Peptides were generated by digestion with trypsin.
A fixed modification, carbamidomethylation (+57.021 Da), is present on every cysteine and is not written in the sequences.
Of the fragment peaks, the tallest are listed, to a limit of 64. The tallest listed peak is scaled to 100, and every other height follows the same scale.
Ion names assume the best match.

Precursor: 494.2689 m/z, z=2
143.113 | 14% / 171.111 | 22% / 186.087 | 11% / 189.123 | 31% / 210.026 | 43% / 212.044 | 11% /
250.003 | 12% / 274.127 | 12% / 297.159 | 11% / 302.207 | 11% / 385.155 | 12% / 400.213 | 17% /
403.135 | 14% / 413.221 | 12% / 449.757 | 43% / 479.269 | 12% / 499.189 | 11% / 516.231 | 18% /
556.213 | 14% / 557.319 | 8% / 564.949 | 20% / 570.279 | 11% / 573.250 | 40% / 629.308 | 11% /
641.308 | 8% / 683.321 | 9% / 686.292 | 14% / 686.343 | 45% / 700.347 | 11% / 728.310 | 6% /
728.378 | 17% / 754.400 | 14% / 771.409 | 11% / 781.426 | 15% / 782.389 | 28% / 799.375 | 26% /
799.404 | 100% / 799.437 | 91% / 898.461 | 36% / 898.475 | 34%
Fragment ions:
189.123,y2 +VA
302.207,y3 +L
171.111,b2 +AV
413.221,b5 +GGQ
573.250,b6 +C
799.404,b8 +IL
898.475,b9 +V
686.343,y6-17
556.213,b6-17
782.389,b8-17
403.135,internal-GGQC
Proposed sequence: AVGGQCILVA [99%]
Modifications: only the fixed ones; Formula: C42H74N12O13S; Share of listed intensity explained: 40%; Bonds covered: 6 of 9; Order not fixed by the main ion series: A1-V2, G3-Q5